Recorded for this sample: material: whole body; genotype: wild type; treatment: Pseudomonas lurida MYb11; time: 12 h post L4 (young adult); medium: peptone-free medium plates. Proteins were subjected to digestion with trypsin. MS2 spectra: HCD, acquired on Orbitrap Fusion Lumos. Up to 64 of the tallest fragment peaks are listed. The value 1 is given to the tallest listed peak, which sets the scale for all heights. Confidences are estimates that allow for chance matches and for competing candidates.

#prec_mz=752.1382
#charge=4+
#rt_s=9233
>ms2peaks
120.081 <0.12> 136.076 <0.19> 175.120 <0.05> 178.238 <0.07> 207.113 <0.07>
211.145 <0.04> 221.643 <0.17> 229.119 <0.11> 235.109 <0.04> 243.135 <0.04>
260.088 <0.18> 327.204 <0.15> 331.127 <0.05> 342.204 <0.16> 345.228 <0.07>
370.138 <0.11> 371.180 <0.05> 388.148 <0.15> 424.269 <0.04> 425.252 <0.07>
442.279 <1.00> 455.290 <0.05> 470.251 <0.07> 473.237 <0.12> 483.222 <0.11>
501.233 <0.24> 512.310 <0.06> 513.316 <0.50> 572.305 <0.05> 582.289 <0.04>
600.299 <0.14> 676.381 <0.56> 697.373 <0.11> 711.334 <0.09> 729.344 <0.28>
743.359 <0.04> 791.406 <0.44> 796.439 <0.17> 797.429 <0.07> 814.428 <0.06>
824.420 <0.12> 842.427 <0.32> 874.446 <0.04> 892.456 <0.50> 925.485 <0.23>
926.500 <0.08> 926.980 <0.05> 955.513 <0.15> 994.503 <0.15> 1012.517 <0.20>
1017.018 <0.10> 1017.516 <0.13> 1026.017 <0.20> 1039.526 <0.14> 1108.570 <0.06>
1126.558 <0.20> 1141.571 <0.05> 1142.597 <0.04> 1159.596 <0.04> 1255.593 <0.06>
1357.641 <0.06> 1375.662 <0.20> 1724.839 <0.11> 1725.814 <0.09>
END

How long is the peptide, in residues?
A total of 28 residues.

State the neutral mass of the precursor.
3004.524 Da, the result of (m/z minus 1.00728) times 4.

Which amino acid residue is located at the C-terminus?
Arginine, R.

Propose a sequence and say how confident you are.
SGDAGIVELIPTKPLC[Carbamidomethyl]VESFTDYAPLGR - 99%

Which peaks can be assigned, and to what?
175.120 y1, 345.228 y3, 442.279 y4, 221.643 y4++, 513.316 y5, 676.381 y6, 791.406 y7, 892.456 y8, 1039.526 y9, 1126.558 y10, 1255.593 y11, 1724.839 y15, 1026.017 y18++, 260.088 b3, 331.127 b4, 388.148 b5, 501.233 b6, 600.299 b7, 729.344 b8, 842.427 b9, 955.513 b10, 424.269 y4-H2O, 425.252 y4-NH3, 874.446 y8-H2O, 1017.018 y18-H2O++, 1017.516 y18-NH3++, 370.138 b5-H2O, 483.222 b6-H2O, 582.289 b7-H2O, 711.334 b8-H2O, 824.420 b9-H2O, 473.237 a6, 572.305 a7, 814.428 a9, 207.113 SF-CO internal, 211.145 IP internal, 229.119 VE internal, 235.109 SF internal, 243.135 EL internal, 327.204 PTK internal, 342.204 IVE internal, 455.290 IVEL internal, 697.373 PTKPLC[Carbamidomethyl] internal, 120.081 imm. F, 136.076 imm. Y